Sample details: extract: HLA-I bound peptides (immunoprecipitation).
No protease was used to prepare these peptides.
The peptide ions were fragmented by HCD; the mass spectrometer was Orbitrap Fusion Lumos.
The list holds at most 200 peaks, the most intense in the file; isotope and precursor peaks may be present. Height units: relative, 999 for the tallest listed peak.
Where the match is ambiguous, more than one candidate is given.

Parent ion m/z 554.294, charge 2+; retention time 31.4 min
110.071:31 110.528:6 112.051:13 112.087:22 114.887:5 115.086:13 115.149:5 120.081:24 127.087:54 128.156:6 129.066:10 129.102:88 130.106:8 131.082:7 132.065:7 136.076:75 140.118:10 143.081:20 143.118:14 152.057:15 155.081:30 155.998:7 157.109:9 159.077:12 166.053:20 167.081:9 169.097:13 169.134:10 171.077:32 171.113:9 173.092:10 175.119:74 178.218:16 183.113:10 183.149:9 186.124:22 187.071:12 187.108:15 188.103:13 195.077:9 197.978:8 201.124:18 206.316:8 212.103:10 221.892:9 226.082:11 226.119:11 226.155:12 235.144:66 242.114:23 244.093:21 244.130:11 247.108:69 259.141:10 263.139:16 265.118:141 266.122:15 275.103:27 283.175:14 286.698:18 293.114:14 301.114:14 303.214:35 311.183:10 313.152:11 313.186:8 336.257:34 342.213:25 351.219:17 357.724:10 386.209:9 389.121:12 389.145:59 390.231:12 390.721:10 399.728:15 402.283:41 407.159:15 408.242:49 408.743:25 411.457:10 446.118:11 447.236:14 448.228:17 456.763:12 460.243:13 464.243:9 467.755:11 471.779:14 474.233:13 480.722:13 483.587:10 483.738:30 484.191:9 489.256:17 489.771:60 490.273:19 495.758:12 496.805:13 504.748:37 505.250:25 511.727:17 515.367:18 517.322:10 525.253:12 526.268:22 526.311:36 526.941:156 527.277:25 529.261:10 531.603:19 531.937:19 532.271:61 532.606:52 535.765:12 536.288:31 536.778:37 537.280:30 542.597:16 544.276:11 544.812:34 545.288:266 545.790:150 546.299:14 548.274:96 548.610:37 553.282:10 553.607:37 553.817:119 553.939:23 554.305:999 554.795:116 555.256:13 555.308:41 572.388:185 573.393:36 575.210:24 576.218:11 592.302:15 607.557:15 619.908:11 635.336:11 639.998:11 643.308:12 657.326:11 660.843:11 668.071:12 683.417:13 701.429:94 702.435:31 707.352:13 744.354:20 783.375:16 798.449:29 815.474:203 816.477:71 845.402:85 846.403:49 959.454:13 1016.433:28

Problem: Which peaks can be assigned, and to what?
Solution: 175.12 (y1); 303.21 (y2); 402.28 (y3); 515.37 (y4); 572.39 (y5); 286.70 (y5^2); 701.43 (y6); 351.22 (y6^2); 815.47 (y7); 408.24 (y7^2); 489.77 (y8^2); 293.11 (b2); 407.16 (b3); 157.11 (y1-H2O); 683.42 (y6-H2O); 342.21 (y6-H2O^2); 798.45 (y7-NH3); 399.73 (y7-NH3^2); 275.10 (b2-H2O); 389.15 (b3-H2O); 575.21 (b5-H2O); 265.12 (a2); 545.29 (precursor-H2O^2); 143.12 (int GL-CO); 159.08 (int EG-CO); 171.11 (int GL); 187.07 (int EG); 226.08 (int NE-H2O); 244.09 (int NE); 301.11 (int NEG); 112.09 (imm. R-NH3); 136.08 (imm. Y); 266.12 (a2 M+1); 408.74 (y7^2 M+1); 490.27 (y8^2 M+1); 545.79 (precursor-H2O^2 M+1); 573.39 (y5 M+1); 576.22 (b5-H2O M+1); 702.44 (y6 M+1); 816.48 (y7 M+1)

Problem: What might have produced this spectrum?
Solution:
1. EYNEGLVKR 0.99

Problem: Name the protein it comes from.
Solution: Helicase SRCAP (SRCAP, Q6ZRS2), residues 820 to 828.

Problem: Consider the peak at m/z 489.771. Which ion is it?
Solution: m/z 489.771 is due to y8^2, that is, the last 8 residues (YNEGLVKR), charge 2+.

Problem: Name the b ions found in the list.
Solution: b2 and b3.

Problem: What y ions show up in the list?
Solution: y1, y2, y3, y4, y5, y6, y7 and y8.